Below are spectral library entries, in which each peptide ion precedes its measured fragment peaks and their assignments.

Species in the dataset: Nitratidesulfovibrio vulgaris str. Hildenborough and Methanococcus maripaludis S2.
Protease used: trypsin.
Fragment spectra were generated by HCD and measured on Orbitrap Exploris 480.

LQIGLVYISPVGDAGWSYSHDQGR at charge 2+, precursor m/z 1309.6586
m/z: 175.120; Int: 0.17 [y1] / m/z: 242.151; Int: 0.55 [b2] / m/z: 284.199; Int: 0.19 [internal IGL] /
m/z: 360.200; Int: 0.53 [y3] / m/z: 383.267; Int: 0.26 [internal IGLV] / m/z: 395.231; Int: 0.22 [b4-17] /
m/z: 412.258; Int: 0.42 [b4] / m/z: 433.244; Int: 0.17 [internal GLVY] / m/z: 475.229; Int: 0.22 [y4] /
m/z: 494.301; Int: 0.27 / m/z: 497.347; Int: 0.26 [a5] / m/z: 511.326; Int: 0.32 /
m/z: 525.341; Int: 0.49 [b5] / m/z: 546.331; Int: 0.37 / m/z: 596.417; Int: 0.18 [a6] /
m/z: 612.286; Int: 0.18 [y5] / m/z: 624.411; Int: 0.60 [b6] / m/z: 659.414; Int: 0.25 /
m/z: 674.389; Int: 0.25 / m/z: 699.322; Int: 0.35 [y6] / m/z: 787.475; Int: 0.51 [b7] /
m/z: 862.388; Int: 0.20 [y7] / m/z: 900.565; Int: 0.33 [b8] / m/z: 949.413; Int: 0.32 [y8] /
m/z: 997.965; Int: 0.15 [y18^2+] / m/z: 998.446; Int: 0.25 / m/z: 1133.052; Int: 0.19 /
m/z: 1189.593; Int: 0.26 / m/z: 1192.526; Int: 0.24 [y10] / m/z: 1263.552; Int: 0.59 [y11] /
m/z: 1301.155; Int: 0.34 [p-17^2+] / m/z: 1301.633; Int: 0.25 / m/z: 1435.612; Int: 0.29 [y13] /
m/z: 1436.594; Int: 0.23 / m/z: 1631.735; Int: 0.85 [y15] / m/z: 1718.763; Int: 1.00 [y16] /
m/z: 1719.742; Int: 0.82 / m/z: 1831.851; Int: 0.28 [y17] / m/z: 1832.820; Int: 0.24 /
m/z: 1994.927; Int: 0.33 [y18]
Confidence in the match: 99%